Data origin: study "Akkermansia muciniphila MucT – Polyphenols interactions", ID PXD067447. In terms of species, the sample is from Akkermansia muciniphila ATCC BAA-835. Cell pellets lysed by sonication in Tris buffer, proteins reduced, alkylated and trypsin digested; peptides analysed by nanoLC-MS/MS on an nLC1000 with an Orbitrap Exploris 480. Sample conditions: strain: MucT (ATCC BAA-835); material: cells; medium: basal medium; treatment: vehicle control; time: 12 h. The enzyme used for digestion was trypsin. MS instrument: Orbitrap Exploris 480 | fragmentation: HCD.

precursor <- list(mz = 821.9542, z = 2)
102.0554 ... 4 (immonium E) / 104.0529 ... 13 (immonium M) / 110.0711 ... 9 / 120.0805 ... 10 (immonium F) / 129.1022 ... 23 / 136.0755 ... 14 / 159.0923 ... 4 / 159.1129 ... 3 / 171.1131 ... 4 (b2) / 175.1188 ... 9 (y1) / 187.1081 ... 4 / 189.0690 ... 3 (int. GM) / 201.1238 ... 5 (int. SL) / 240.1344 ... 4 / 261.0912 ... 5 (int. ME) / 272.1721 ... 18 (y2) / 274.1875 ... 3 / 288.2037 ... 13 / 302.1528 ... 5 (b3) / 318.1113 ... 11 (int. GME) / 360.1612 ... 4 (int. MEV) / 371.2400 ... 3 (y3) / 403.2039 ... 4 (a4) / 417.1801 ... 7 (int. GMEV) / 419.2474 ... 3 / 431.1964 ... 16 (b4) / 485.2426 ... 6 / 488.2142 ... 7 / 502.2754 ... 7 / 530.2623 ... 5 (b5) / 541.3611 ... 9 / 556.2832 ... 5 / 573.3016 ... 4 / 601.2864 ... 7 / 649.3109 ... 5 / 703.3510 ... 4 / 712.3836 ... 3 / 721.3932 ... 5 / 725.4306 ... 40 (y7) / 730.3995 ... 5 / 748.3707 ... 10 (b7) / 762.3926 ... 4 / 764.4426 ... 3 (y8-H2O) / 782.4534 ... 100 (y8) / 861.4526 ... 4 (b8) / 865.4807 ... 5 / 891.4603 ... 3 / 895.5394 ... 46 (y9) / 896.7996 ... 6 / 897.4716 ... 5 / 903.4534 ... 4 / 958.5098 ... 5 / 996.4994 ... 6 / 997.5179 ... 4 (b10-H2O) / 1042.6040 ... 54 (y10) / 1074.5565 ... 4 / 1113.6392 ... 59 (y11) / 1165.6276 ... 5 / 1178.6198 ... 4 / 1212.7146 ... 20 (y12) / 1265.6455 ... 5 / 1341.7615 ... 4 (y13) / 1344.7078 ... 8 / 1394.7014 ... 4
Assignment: LGMEVAFLGPGSLVPR
Match probability: 0.99
Modifications: none
Theoretical neutral mass: 1641.8912 Da
Precursor neutral mass: 1641.894 Da
Order not shown by the fragments: L1-G2, P10-L13